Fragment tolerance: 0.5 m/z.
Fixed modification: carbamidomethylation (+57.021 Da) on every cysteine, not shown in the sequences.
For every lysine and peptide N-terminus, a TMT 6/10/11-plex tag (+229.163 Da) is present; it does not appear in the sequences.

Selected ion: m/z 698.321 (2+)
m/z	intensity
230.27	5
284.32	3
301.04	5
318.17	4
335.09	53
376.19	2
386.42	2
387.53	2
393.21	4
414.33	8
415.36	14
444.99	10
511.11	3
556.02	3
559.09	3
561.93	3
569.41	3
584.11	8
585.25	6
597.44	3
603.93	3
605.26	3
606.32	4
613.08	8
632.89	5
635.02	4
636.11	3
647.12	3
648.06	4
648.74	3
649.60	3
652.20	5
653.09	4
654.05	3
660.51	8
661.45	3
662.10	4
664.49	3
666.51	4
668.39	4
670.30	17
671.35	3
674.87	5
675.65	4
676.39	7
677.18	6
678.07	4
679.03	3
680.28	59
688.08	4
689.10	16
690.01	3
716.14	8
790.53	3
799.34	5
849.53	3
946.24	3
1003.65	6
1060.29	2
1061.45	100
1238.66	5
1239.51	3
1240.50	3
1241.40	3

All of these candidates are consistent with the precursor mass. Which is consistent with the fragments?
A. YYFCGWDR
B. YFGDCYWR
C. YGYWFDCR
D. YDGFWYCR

Select C (YGYWFDCR).

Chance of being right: 0.90
Annotated peaks: 335.09 -> y2, 393.21 -> b1, 799.34 -> b4, 1061.45 -> b6, 318.17 -> y2-NH3, 689.10 -> precursor-H2O++